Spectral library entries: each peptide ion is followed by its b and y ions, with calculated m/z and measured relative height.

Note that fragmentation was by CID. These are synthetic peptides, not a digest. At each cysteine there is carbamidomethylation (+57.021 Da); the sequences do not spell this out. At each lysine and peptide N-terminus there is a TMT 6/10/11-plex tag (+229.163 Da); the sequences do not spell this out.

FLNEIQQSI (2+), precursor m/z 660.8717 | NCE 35
219.134; 9 (y2) | 347.193; 21 (y3)
377.239; 3 (b1) | 475.251; 33 (y4)
490.323; 6 (b2) | 588.335; 12 (y5)
604.366; 18 (b3) | 717.378; 3 (y6)
733.408; 24 (b4) | 831.421; 6 (y7)
846.492; 100 (b5) | 944.505; 3 (y8)
974.551; 73 (b6) | 1102.609; 39 (b7)

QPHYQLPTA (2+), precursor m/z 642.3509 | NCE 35
191.103; 2 (y2) | 288.155; 40 (y3)
358.229; 6 (b1) | 378.206; 5 (b4(2+))
401.239; 11 (y4) | 442.235; 63 (b5(2+))
498.777; 100 (b6(2+)) | 529.298; 3 (y5)
547.303; 12 (b7(2+)) | 592.340; 13 (b3)
597.827; 30 (b8(2+)) | 692.361; 2 (y6)
755.404; 13 (b4) | 883.462; 25 (b5)
926.473; 6 (y8) | 996.546; 98 (b6)

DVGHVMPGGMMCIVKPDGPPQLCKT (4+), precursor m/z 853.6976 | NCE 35
319.677; 20 (b4(2+)) | 345.197; 7 (b1)
369.211; 26 (b5(2+)) | 434.731; 16 (b6(2+))
444.266; 4 (b2) | 477.323; 2 (y2)
483.257; 2 (b7(2+)) | 488.278; 1 (y6(2+))
501.287; 16 (b3) | 511.768; 3 (b8(2+))
536.805; 13 (y7(2+)) | 540.279; 11 (b9(2+))
565.315; 7 (y8(2+)) | 566.992; 1 (y11(3+))
605.799; 25 (b10(2+)) | 622.829; 2 (y9(2+))
637.354; 14 (y3) | 638.346; 27 (b4)
671.319; 34 (b11(2+)) | 691.029; 94 (b15(3+))
723.380; 2 (b16(3+)) | 734.733; 6 (y15(3+))
737.414; 51 (b5) | 750.438; 11 (y4)
751.335; 28 (b12(2+)) | 761.722; 36 (b17(3+))
778.413; 3 (y16(3+)) | 780.729; 8 (b18(3+))
797.420; 2 (y17(3+)) | 807.877; 22 (b13(2+))
813.080; 14 (b19(3+)) | 816.428; 6 (y18(3+))
845.431; 3 (b20(3+)) | 857.411; 4 (b14(2+))
868.455; 86 (b6) | 878.497; 3 (y5)
888.117; 3 (b21(3+)) | 892.459; 20 (y20(3+))
899.518; 49 (y12(2+)) | 925.812; 7 (b22(3+))
956.061; 30 (y13(2+)) | 965.508; 1 (b7)
975.549; 12 (y6) | 979.156; 2 (b23(3+))
1022.529; 4 (b8) | 1023.198; 3 (y24(3+))
1036.040; 72 (b15(2+)) | 1072.602; 6 (y7)
1079.551; 3 (b9) | 1101.596; 31 (y15(2+))
1129.624; 58 (y8) | 1142.080; 4 (b17(2+))
1167.116; 4 (y16(2+)) | 1170.590; 11 (b18(2+))
1195.627; 5 (y17(2+)) | 1210.591; 3 (b10)
1224.138; 11 (y18(2+)) | 1244.651; 5 (y9)
1272.664; 100 (y19(2+)) | 1338.184; 5 (y20(2+))
1341.631; 53 (b11)

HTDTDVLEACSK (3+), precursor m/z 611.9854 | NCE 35
232.158; 13 (y2(2+)) | 312.173; 6 (y3(2+))
342.679; 6 (b4(2+)) | 347.691; 7 (y4(2+))
367.229; 1 (b1) | 376.276; 48 (y1)
400.193; 6 (b5(2+)) | 412.213; 4 (y5(2+))
449.727; 30 (b6(2+)) | 463.308; 48 (y2)
468.277; 7 (b2) | 506.269; 30 (b7(2+))
518.289; 3 (y7(2+)) | 570.790; 100 (b8(2+))
575.802; 53 (y8(2+)) | 583.304; 14 (b3)
623.338; 53 (y3) | 683.840; 2 (y10(2+))
684.351; 16 (b4) | 686.324; 51 (b10(2+))
694.376; 28 (y4) | 729.840; 40 (b11(2+))
734.364; 1 (y11(2+)) | 799.378; 8 (b5)
823.418; 12 (y5) | 898.447; 32 (b6)
936.502; 2 (y6) | 1011.531; 7 (b7)
1140.573; 6 (b8) | 1211.611; 4 (b9)

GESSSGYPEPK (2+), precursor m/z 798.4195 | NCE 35
287.192; 2 (b1) | 376.276; 54 (y1)
416.234; 9 (b2) | 473.328; 100 (y2)
503.266; 6 (b3) | 590.298; 7 (b4)
602.371; 2 (y3) | 677.330; 8 (b5)
699.424; 59 (y4) | 734.352; 22 (b6)
862.487; 5 (y5) | 897.415; 57 (b7)
919.509; 7 (y6) | 994.468; 2 (b8)
1006.541; 7 (y7) | 1093.573; 5 (y8)
1123.510; 70 (b9) | 1180.605; 9 (y9)
1220.563; 29 (b10) | 1309.647; 1 (y10)

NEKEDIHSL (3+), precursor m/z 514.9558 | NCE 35
219.134; 5 (y2) | 356.193; 7 (y3)
357.177; 2 (y6(2+)) | 415.760; 2 (b3(2+))
469.277; 29 (y4) | 473.256; 3 (b2)
480.282; 5 (b4(2+)) | 535.806; 2 (y7(2+))
537.795; 97 (b5(2+)) | 584.304; 2 (y5)
594.337; 100 (b6(2+)) | 662.867; 51 (b7(2+))